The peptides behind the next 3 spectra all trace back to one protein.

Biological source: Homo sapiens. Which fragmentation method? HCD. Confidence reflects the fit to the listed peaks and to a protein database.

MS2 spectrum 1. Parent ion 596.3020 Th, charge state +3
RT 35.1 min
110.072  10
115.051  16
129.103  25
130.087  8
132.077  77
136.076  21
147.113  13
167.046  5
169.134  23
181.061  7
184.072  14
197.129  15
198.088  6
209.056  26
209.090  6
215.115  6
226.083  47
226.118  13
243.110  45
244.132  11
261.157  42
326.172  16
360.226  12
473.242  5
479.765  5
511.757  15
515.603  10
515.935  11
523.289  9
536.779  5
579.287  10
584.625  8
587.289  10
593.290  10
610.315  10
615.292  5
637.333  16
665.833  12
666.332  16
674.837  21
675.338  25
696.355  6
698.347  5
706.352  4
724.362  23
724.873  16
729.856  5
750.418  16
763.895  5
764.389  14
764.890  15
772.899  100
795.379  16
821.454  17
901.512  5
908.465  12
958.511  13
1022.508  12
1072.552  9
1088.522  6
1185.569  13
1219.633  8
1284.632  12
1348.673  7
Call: NQPVEFNHAINYVNK
Match probability: 99%
Peaks accounted for:
110.072  10 (imm H)
115.051  16 (?)
129.103  25 (y(1)-H2O+)
130.087  8 (y(1)-NH3+)
132.077  77 (?)
136.076  21 (imm Y)
147.113  13 (y(1)+)
167.046  5 (?)
169.134  23 (internal PV-CO)
181.061  7 (?)
184.072  14 (?)
197.129  15 (internal PV)
198.088  6 (?)
209.056  26 (?)
209.090  6 (?)
215.115  6 (a(2)+)
226.083  47 (b(2)-NH3+)
226.118  13 (internal QP)
243.110  45 (b(2)+)
244.132  11 (y(2)-NH3+)
261.157  42 (y(2)+)
326.172  16 (internal PVE)
360.226  12 (y(3)+)
473.242  5 (internal PVEF)
479.765  5 (y(8)++)
511.757  15 (?)
515.603  10 (y(13)+++)
515.935  11 (y(13)+++ iso1)
523.289  9 (y(4)+)
536.779  5 (y(9)++)
579.287  10 (?)
584.625  8 (?)
587.289  10 (?)
593.290  10 (?)
610.315  10 (y(10)++)
615.292  5 (?)
637.333  16 (y(5)+)
665.833  12 (y(11)-H2O++)
666.332  16 (y(11)-NH3++)
674.837  21 (y(11)++)
675.338  25 (y(11)++ iso1)
696.355  6 (?)
698.347  5 (?)
706.352  4 (?)
724.362  23 (y(12)++)
724.873  16 (?)
729.856  5 (?)
750.418  16 (y(6)+)
763.895  5 (y(13)-H2O++)
764.389  14 (y(13)-NH3++)
764.890  15 (y(13)-NH3++ iso1)
772.899  100 (y(13)++)
795.379  16 (?)
821.454  17 (y(7)+)
901.512  5 (?)
908.465  12 (?)
958.511  13 (y(8)+)
1022.508  12 (?)
1072.552  9 (y(9)+)
1088.522  6 (?)
1185.569  13 (?)
1219.633  8 (y(10)+)
1284.632  12 (?)
1348.673  7 (y(11)+)

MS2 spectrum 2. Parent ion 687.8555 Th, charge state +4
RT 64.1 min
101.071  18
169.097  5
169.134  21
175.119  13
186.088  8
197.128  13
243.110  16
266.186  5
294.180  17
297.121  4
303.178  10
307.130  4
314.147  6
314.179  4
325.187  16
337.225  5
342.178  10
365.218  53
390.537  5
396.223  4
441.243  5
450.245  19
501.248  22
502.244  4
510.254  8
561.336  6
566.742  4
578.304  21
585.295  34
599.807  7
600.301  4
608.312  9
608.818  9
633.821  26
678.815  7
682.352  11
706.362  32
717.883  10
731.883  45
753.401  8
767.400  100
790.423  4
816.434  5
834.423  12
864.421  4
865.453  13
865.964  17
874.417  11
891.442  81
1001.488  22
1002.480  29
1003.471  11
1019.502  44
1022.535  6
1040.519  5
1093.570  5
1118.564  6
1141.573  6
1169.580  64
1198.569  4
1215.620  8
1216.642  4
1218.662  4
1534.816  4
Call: GGQVVQSHAHPAPPVAPVQGQQQFQR
Match probability: 99%
Peaks accounted for:
101.071  18 (imm Q)
169.097  5 (internal PA)
169.134  21 (internal PV-CO)
175.119  13 (y(1)+)
186.088  8 (internal GQ)
197.128  13 (internal PV)
243.110  16 (b(3)+)
266.186  5 (?)
294.180  17 (internal PPV)
297.121  4 (?)
303.178  10 (y(2)+)
307.130  4 (?)
314.147  6 (internal QGQ)
314.179  4 (?)
325.187  16 (internal PVQ)
337.225  5 (?)
342.178  10 (b(4)+)
365.218  53 (internal APPV)
390.537  5 (b(12)+++)
396.223  4 (internal APVQ)
441.243  5 (b(5)+)
450.245  19 (y(3)+)
501.248  22 (b(10)++)
502.244  4 (?)
510.254  8 (y(8)++)
561.336  6 (internal PPVAPV)
566.742  4 (?)
578.304  21 (y(4)+)
585.295  34 (b(12)++)
599.807  7 (y(10)-NH3++)
600.301  4 (?)
608.312  9 (y(10)++)
608.818  9 (y(10)++ iso1)
633.821  26 (b(13)++)
678.815  7 (?)
682.352  11 (b(14)++)
706.362  32 (y(5)+)
717.883  10 (?)
731.883  45 (b(15)++)
753.401  8 (?)
767.400  100 (b(16)++)
790.423  4 (y(14)++)
816.434  5 (?)
834.423  12 (y(6)+)
864.421  4 (b(9)+)
865.453  13 (b(18)++)
865.964  17 (?)
874.417  11 (y(7)-NH3+)
891.442  81 (y(7)+)
1001.488  22 (b(10)+)
1002.480  29 (y(8)-NH3+)
1003.471  11 (?)
1019.502  44 (y(8)+)
1022.535  6 (?)
1040.519  5 (?)
1093.570  5 (?)
1118.564  6 (y(9)+)
1141.573  6 (b(23)-NH3++)
1169.580  64 (b(12)+)
1198.569  4 (?)
1215.620  8 (y(10)+)
1216.642  4 (?)
1218.662  4 (?)
1534.816  4 (?)

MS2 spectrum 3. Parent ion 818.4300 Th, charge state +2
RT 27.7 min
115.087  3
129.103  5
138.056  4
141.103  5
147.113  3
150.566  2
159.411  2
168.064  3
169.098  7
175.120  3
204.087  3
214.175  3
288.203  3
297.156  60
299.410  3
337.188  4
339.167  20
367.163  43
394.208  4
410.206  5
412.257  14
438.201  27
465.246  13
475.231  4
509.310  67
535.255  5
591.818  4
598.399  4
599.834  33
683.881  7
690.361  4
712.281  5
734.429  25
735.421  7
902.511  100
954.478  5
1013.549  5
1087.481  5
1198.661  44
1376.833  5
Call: [-17.0265]-QSAPAPAQPAPQPPPAK
Match probability: 99%
Peaks accounted for:
115.087  3 (?)
129.103  5 (y(1)-H2O+)
138.056  4 (?)
141.103  5 (internal AP-CO)
147.113  3 (y(1)+)
150.566  2 (?)
159.411  2 (?)
168.064  3 (?)
169.098  7 (internal AP)
175.120  3 (?)
204.087  3 (?)
214.175  3 (?)
288.203  3 (?)
297.156  60 (internal PAQ)
299.410  3 (?)
337.188  4 (internal APAP)
339.167  20 (a(4)+)
367.163  43 (b(4)+)
394.208  4 (internal PAQP)
410.206  5 (a(5)+)
412.257  14 (y(4)+)
438.201  27 (b(5)+)
465.246  13 (internal PAPAQ)
475.231  4 (?)
509.310  67 (y(5)+)
535.255  5 (b(6)+)
591.818  4 (?)
598.399  4 (?)
599.834  33 (y(12)++)
683.881  7 (y(14)++)
690.361  4 (?)
712.281  5 (?)
734.429  25 (y(7)+)
735.421  7 (?)
902.511  100 (y(9)+)
954.478  5 (?)
1013.549  5 (y(10)-NH3+)
1087.481  5 (?)
1198.661  44 (y(12)+)
1376.833  5 (?)

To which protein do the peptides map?
Paired amphipathic helix protein Sin3a (SIN3A, Q96ST3).

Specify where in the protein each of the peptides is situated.
GGQVVQSHAHPAPPVAPVQGQQQFQR (95-120), QSAPAPAQPAPQPPPAK (233-249), NQPVEFNHAINYVNK (299-313).

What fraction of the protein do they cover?
58 of 1273 residues, which is 5%.